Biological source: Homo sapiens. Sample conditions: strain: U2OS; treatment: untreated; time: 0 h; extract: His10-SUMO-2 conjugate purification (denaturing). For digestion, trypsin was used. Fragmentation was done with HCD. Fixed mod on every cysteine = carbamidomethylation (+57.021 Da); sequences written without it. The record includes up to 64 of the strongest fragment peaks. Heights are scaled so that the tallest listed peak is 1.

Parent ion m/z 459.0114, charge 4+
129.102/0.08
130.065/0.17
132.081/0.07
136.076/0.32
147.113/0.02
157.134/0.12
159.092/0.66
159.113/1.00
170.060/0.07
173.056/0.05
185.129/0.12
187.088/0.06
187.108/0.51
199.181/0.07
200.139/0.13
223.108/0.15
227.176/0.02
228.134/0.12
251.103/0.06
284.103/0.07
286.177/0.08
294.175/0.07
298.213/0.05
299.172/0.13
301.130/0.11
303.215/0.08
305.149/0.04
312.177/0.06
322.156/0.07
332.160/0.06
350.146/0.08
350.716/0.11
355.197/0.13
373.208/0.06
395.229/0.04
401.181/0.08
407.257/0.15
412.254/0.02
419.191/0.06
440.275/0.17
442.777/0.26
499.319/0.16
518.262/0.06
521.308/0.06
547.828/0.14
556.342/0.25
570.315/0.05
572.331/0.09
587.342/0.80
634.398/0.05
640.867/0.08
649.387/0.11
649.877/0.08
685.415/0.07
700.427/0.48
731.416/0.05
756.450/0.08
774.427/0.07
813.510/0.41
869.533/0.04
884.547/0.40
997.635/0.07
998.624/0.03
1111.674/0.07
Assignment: SVVSYWNLALIFHRK (prob. 0.99)
PTMs: none
Calculated monoisotopic mass: 1832.0097 Da
Precursor error: +3.7 ppm
Matched intensity: 84%
Bonds covered: 13 of 14
Observed mass: 1832.016 Da
Ion assignments: {"147.113": "y1", "303.215": "y2", "440.275": "y3", "587.342": "y4", "294.175": "y4^2", "700.427": "y5", "350.716": "y5^2", "813.510": "y6", "407.257": "y6^2", "884.547": "y7", "442.777": "y7^2", "997.635": "y8", "499.319": "y8^2", "1111.674": "y9", "556.342": "y9^2", "649.387": "y10^2", "774.427": "y12^2", "187.108": "b2", "286.177": "b3", "373.208": "b4", "129.102": "y1-H2O", "570.315": "y4-NH3", "547.828": "y9-NH3^2", "640.867": "y10-NH3^2", "355.197": "b4-H2O", "518.262": "b5-H2O", "159.113": "a2", "157.134": "internal LA-CO", "185.129": "internal LA", "199.181": "internal LI-CO", "200.139": "internal NL-CO", "223.108": "internal SY-CO", "227.176": "internal LI", "228.134": "internal NL", "251.103": "internal SY", "298.213": "internal LAL", "299.172": "internal NLA", "301.130": "internal WN", "412.254": "internal NLAL", "136.076": "imm(Y)", "159.092": "imm(W)"}